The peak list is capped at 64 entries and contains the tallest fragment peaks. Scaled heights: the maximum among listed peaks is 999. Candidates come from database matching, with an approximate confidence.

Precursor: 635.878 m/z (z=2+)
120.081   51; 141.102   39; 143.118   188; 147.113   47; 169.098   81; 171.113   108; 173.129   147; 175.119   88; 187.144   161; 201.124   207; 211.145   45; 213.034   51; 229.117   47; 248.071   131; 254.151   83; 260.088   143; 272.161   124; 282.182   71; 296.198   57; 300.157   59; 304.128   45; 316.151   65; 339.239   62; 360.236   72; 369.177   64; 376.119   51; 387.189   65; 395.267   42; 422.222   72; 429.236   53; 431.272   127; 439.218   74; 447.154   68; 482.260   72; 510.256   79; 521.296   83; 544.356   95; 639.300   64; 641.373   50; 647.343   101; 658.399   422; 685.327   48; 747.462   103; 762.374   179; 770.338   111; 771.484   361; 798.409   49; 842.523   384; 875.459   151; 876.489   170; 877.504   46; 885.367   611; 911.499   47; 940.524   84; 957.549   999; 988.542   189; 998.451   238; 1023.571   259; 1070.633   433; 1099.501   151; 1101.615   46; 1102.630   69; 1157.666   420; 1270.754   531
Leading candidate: LSIDALNLAGKR (prob. 99%)
Theoretical neutral mass: 1269.7405 Da
Order not shown by the fragments: G10-K11
Ions assigned: 173.129 a2, 175.119 y1, 201.124 b2, 229.117 internal ID, 296.198 b3-H2O, 300.157 internal IDA, 316.151 internal SID, 360.236 y3, 387.189 internal SIDA, 429.236 b4, 431.272 y4, 482.260 b5-H2O, 544.356 y5, 641.373 y6-NH3, 658.399 y6, 771.484 y7, 842.523 y8, 940.524 y9-NH3, 957.549 y9, 1070.633 y10, 1157.666 y11, 1270.754 prec

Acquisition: Organisms in this study: Spodoptera frugiperda and Trichoplusia ni. Conditions of this sample: strain: High Five; material: cells; extract: tryptic peptides, high pH reversed-phase prefractionated; method: MaxQuant Andromeda peak list, HCD FTMS. The proteins underwent trypsin digestion. Processing: isotope clusters collapsed and converted to charge 1; other peaks left as measured.